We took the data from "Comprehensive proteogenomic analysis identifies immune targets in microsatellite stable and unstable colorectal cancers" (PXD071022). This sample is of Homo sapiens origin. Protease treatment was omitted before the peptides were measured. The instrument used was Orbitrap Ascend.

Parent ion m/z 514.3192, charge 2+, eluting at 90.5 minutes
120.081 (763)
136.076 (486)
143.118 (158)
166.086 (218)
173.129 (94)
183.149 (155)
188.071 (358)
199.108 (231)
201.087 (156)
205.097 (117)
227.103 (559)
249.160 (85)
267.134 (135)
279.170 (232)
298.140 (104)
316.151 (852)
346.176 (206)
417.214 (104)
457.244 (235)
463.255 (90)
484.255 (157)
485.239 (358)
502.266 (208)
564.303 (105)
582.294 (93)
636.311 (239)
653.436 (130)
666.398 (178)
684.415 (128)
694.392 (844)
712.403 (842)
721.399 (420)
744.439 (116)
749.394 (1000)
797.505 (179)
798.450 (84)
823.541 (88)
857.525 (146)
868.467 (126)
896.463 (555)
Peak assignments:
205.10 → y1 +W
744.44 → y6
857.53 → y7 +L
823.54 → b8
143.12 → a2
Potential peptides:
- AVLQKVALW: 90%
Formula: C50H82N12O11
Mass error: +1.2 ppm
Share of listed intensity explained: 6%
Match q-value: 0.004